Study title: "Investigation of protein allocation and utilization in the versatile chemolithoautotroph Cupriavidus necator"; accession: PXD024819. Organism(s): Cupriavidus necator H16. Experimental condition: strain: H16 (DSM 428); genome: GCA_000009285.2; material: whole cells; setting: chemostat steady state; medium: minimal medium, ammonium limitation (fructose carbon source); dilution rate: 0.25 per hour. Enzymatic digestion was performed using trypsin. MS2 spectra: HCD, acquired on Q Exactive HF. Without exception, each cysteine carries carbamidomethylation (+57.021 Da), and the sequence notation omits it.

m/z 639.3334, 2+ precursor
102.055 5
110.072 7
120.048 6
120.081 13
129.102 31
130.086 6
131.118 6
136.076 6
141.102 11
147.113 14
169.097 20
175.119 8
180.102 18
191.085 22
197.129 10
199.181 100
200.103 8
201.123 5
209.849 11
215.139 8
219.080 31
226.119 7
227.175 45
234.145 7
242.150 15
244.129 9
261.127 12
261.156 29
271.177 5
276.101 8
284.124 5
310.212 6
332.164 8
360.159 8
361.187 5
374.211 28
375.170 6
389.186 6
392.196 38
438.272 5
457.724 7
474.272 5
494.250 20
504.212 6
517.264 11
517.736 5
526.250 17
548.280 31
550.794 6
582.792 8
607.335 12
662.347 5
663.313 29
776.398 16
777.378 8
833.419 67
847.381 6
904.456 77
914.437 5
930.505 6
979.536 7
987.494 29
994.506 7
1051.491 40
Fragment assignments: 129.102 = y1-18 | 130.086 = y1-17 | 147.113 = y1 | 191.085 = int M(+15.99)A-28 | 199.181 = a2 | 219.080 = int M(+15.99)A | 227.175 = b2 | 242.150 = int AGL | 244.129 = y2-17 | 261.127 = int LM(+15.99) | 261.156 = y2 | 276.101 = int M(+15.99)AG | 310.212 = b3-64 | 332.164 = y6(2+) | 374.211 = b3 | 375.170 = y3-17 | 389.186 = int LM(+15.99)AG | 392.196 = y3 | 438.272 = b5-64 | 494.250 = y10-64(2+) | 517.736 = y10-17(2+) | 526.250 = y10(2+) | 550.794 = y11-64(2+) | 582.792 = y11(2+) | 607.335 = prec-64(2+) | 663.313 = y6 | 776.398 = y7 | 833.419 = y8 | 904.456 = y9 | 987.494 = y10-64 | 1051.491 = y10
ID: LLM(+15.99)AGLDGVMNK 0.99
PTMs: oxidation on M3; Formula: C54H96N14O17S2; Precursor mass error: +0.2 ppm; Explained intensity: 73%; Bond coverage: 9 of 11; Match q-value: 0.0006; Measured neutral mass: 1276.652 Da; Specificity: one end was not made by the enzyme; Residues whose order the peaks leave open: D7-V9